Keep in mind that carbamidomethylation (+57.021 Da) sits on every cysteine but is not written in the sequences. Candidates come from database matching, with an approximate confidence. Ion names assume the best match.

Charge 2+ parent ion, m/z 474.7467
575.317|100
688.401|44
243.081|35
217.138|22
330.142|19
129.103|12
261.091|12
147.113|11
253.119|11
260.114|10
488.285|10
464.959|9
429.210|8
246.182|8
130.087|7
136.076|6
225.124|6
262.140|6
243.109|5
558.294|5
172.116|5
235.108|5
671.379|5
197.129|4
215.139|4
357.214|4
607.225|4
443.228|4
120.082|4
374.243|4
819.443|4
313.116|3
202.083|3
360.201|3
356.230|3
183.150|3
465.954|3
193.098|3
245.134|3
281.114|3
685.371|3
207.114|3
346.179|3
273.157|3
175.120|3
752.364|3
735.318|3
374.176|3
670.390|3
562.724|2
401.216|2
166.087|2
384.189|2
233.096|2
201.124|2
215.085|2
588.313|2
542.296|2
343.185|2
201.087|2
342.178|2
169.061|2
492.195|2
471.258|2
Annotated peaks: y1 +K at 147.113; y2 +V at 246.182; y3 +Q at 374.243; y4 +N at 488.285; y5 +S at 575.317; y6 +I at 688.401; y7 +M at 819.443; b2 +(+42.01)-SM at 261.091; b3 +I at 374.176; y1-H2O at 129.103; y1-NH3 at 130.087; y3-H2O at 356.230; y3-NH3 at 357.214; y4-NH3 at 471.258; y5-NH3 at 558.294; y6-H2O at 670.390; y6-NH3 at 671.379; y7-H2O++ at 401.216; b2-H2O at 243.081; a2 at 233.096; a3 at 346.179; internal-IS at 201.124; internal-SN at 202.083; internal-MI-CO at 217.138; internal-NQ at 243.109; internal-MI at 245.134; internal-SNQ at 330.142; internal-NQV at 342.178; internal-SNQV at 429.210; internal-ISNQ at 443.228
Shortlist:
* (+42.01)-SMISNQVK: 0.99
Calculated mass: 947.4746 Da; Intensity explained: 73%; Source protein: Complexin-4 (CPLX4, Q7Z7G2); Precursor neutral mass: 947.479 Da

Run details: The biological source of the sample is Homo sapiens. The protease here was trypsin. Fragmentation = HCD.